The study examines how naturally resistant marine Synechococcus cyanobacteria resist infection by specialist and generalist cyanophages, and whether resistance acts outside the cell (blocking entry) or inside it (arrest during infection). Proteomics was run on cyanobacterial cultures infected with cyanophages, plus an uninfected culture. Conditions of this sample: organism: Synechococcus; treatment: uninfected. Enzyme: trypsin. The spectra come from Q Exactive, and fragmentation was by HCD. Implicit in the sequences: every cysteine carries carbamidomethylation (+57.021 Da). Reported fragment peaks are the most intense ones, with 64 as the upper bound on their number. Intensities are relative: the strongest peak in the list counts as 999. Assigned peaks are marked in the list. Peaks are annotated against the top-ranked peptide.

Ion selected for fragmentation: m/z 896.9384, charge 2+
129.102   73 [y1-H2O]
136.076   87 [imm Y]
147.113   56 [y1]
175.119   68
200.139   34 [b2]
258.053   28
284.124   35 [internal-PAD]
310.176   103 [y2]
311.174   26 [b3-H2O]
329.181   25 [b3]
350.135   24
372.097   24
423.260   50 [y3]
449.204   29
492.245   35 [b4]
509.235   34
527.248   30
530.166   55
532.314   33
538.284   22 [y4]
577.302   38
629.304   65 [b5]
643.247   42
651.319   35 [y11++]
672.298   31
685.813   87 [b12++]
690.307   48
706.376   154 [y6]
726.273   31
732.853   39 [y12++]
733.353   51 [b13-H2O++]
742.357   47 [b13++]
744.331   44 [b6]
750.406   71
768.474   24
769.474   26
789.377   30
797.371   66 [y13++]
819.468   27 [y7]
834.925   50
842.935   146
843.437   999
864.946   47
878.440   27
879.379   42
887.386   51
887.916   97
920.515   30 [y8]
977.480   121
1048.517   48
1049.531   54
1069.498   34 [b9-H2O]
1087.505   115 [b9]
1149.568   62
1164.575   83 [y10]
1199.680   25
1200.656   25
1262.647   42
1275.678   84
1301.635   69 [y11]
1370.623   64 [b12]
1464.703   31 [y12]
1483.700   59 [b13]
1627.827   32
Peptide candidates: {"AKEYHDETLPADIYK": "high"}
Calculated monoisotopic mass: 1791.8679 Da; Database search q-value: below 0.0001; Order not fixed by the main ion series: A1-K2, P10-A11